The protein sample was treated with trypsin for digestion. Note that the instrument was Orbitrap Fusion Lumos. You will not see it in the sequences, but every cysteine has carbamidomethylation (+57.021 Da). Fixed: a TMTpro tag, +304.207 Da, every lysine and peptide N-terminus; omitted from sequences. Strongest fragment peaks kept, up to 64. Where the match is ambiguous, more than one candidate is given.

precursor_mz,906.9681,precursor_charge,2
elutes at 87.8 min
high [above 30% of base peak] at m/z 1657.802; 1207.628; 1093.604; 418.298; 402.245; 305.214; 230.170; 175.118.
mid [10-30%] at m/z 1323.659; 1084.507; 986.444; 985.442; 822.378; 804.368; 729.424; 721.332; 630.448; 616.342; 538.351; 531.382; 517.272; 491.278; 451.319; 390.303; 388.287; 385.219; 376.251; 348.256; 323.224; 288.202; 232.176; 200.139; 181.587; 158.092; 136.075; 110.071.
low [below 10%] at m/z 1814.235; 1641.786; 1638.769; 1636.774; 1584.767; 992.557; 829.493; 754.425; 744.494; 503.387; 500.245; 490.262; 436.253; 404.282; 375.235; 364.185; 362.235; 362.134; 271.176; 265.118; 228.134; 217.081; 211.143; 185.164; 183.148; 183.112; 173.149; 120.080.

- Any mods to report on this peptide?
  None.

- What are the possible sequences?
  ADDDTYVIVDNLR
Confidence: high

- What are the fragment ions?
  y1 +R at 175.12 | y2 +L at 288.20 | y3 +N at 402.25 | y4 +D at 517.27 | y5 +V at 616.34 | y6 +I at 729.42 | y10 at 1207.63 | b1 +A at 376.25 | b2 +D at 491.28 | b4 +DD at 721.33 | b5 +T at 822.38 | b6 +Y at 985.44 | b7 +V at 1084.51 | y1-NH3 at 158.09 | y2-NH3 at 271.18 | y3-NH3 at 385.22 | y4-NH3 at 500.25 | b5-H2O at 804.37 | a1 at 348.26 | int(TYV) at 364.19 | imm Y at 136.08 | cleaved tag at 305.21

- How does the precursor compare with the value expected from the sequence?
  m/z (calc) = 906.9686; error = -0.5 ppm.

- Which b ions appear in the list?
  b1, b2, b4, b5, b6 and b7.